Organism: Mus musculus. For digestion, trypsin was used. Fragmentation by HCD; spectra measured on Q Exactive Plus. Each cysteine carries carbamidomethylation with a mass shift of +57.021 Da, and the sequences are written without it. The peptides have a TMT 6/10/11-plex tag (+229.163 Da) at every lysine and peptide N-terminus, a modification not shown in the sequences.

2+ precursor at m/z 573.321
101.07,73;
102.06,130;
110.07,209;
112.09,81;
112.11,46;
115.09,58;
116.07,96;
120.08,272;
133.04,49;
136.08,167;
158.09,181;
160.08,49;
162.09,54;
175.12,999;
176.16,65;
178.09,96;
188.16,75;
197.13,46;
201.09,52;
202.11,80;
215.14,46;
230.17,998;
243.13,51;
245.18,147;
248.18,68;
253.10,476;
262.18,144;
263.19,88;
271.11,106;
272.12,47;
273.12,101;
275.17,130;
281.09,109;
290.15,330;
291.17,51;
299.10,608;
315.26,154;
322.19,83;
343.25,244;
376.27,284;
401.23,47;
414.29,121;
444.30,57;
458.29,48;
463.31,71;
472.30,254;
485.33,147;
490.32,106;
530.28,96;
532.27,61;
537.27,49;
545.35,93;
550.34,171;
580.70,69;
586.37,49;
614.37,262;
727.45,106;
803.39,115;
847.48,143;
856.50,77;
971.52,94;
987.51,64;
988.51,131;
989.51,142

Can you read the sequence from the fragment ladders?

Precursor m/z 573.321, charge 2+, neutral mass 1144.627 Da.

The y ions, taken from the C-terminus, build up from water plus a proton (19.018):
y1 175.12: +156.10 = R
y2 290.15: +115.03 = D
y4 532.27: +242.12 = possibly E + L/I, or N + Q
y? 803.39: +271.12 = possibly D + R
Mass difference, last y ion to MH+: 342.24 = L/I with the terminal +229.16

Take a proton (1.007) as the start and read the b series from the N-terminus:
b1 343.25: +342.24 = L/I with the terminal +229.16
b2 414.29: +71.04 = A
b3 485.33: +71.04 = A
b4 614.37: +129.04 = E
b5 727.45: +113.08 = L/I
b6 856.50: +129.05 = E
b7 971.52: +115.02 = D
Difference between MH+ less water and the last b ion: 156.10 = R

The peptide comes out as LAAELEDR, calculated mass 1144.629 Da. Note that the steps do not separate L from I.

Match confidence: confident, 99%
Assigned peaks: 102.06 Imm-E, 112.09 Imm-R-NH3, 158.09 y1-NH3, 175.12 y1, 230.17 tag ion, 272.12 internal AAE, 273.12 y2-NH3, 290.15 y2, 315.26 a1, 343.25 b1, 414.29 b2, 485.33 b3, 532.27 y4, 586.37 a4, 614.37 b4, 727.45 b5, 803.39 y7, 856.50 b6, 971.52 b7